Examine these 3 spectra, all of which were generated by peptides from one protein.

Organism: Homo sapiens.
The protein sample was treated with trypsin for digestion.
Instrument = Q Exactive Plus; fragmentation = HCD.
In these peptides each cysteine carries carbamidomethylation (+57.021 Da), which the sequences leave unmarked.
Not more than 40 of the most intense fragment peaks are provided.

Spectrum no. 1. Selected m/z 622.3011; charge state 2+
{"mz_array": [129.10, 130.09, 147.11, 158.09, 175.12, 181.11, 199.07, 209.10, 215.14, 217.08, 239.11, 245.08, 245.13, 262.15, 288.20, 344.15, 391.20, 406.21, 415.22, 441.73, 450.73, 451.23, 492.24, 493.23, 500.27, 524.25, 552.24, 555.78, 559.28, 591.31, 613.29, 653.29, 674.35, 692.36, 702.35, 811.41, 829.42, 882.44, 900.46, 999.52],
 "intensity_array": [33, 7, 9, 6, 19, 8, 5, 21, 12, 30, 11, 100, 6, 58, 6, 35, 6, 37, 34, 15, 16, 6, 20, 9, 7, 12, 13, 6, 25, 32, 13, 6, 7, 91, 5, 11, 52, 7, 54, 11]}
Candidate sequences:
1. DEVAHTVTESR (confidence 99%)
Interpreted peaks:
175.12 y1
262.15 y2
492.24 y4
591.31 y5
692.36 y6
829.42 y7
415.22 y7^2+
900.46 y8
450.73 y8^2+
999.52 y9
500.27 y9^2+
245.08 b2
344.15 b3
552.24 b5
653.29 b6
158.09 y1-NH3
245.13 y2-NH3
674.35 y6-H2O
811.41 y7-H2O
406.21 y7-H2O^2+
882.44 y8-H2O
441.73 y8-H2O^2+
555.78 y10-H2O^2+
217.08 a2
524.25 a5
613.29 precursor-H2O^2+
181.11 int. AH-CO
209.10 int. AH
239.11 int. HT

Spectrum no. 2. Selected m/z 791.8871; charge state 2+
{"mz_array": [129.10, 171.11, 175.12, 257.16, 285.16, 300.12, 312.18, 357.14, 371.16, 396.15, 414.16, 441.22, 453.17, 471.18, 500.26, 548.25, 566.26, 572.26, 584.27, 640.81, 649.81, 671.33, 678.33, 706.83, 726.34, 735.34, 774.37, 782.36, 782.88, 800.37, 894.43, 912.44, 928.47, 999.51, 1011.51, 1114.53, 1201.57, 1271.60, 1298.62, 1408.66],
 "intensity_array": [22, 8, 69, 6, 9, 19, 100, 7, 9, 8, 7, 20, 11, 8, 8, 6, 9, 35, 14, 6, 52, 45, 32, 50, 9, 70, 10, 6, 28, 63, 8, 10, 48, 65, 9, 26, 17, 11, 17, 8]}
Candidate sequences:
1. LGGGPSDAKEVMEHR (confidence 99%)
Interpreted peaks:
175.12 y1
312.18 y2
441.22 y3
572.26 y4
671.33 y5
800.37 y6
928.47 y7
999.51 y8
500.26 y8^2+
1114.53 y9
1201.57 y10
1298.62 y11
649.81 y11^2+
678.33 y12^2+
706.83 y13^2+
735.34 y14^2+
171.11 b2
285.16 b4
584.27 b7
912.44 b10
1011.51 b11
1271.60 b13
1408.66 b14
782.36 y6-H2O
640.81 y11-H2O^2+
726.34 y14-H2O^2+
566.26 b7-H2O
894.43 b10-H2O
257.16 a4
782.88 precursor-H2O^2+
300.12 int. PSD
357.14 int. GPSD
371.16 int. PSDA

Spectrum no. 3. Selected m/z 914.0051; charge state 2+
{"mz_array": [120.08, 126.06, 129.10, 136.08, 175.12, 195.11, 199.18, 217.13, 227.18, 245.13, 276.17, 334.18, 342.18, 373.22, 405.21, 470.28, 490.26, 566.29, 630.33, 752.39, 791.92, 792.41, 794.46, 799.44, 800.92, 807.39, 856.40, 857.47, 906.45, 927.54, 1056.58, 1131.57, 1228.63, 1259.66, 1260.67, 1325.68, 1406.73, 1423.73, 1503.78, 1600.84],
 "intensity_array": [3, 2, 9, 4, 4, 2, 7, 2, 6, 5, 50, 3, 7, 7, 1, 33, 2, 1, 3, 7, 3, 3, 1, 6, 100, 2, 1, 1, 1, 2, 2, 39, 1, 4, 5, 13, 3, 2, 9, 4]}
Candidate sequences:
1. LLPPFKPQVTSEVDTR (confidence 99%)
Interpreted peaks:
175.12 y1
276.17 y2
490.26 y4
807.39 y7
906.45 y8
1131.57 y10
566.29 y10^2+
1259.66 y11
630.33 y11^2+
1406.73 y12
1503.78 y13
752.39 y13^2+
1600.84 y14
800.92 y14^2+
857.47 y15^2+
227.18 b2
791.92 y14-H2O^2+
792.41 y14-NH3^2+
199.18 a2
195.11 int. PP
217.13 int. PF-CO
245.13 int. PF
342.18 int. PPF
373.22 int. PFK
470.28 int. PPFK
120.08 imm. F
Probably co-isolated: GIYAYGFEKPSAIQQR, charge 2, m/z 914.48; its peaks: b3 334.18, b4 405.21, y7 799.44, y8 927.54, y9 1056.58, y11 1260.67, y12 1423.73

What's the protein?
RAC-beta serine/threonine-protein kinase (AKT2, P31751).

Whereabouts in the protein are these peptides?
DEVAHTVTESR (192-202), LGGGPSDAKEVMEHR (393-407), LLPPFKPQVTSEVDTR (422-437).

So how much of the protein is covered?
Of 481 residues, they cover 42 (9%).